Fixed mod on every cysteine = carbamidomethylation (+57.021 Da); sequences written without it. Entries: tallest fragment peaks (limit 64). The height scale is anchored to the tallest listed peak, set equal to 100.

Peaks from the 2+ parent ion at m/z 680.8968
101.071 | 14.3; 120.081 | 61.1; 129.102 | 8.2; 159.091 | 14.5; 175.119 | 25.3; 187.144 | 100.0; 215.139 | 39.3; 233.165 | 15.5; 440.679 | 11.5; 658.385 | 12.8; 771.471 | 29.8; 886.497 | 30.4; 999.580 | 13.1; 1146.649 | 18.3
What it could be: {"TIFLDLIELQR": "very strong, 99%"}
Monoisotopic mass: 1359.7762 Da
Error: +2.1 ppm
Intensity explained: 87%
Bonds covered: 6 of 10
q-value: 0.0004
From protein: Peroxisomal acyl-coenzyme A oxidase 3 (Acox3, Q63448)
Residues the ladder does not order: T1-I2, I7-Q10
Peak identities:
175.12  y1
658.39  y5
771.47  y6
886.50  y7
999.58  y8
1146.65  y9
215.14  b2
187.14  a2
101.07  Imm-Q
120.08  Imm-F

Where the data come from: The sample was sourced from Rattus norvegicus. Protease used: trypsin.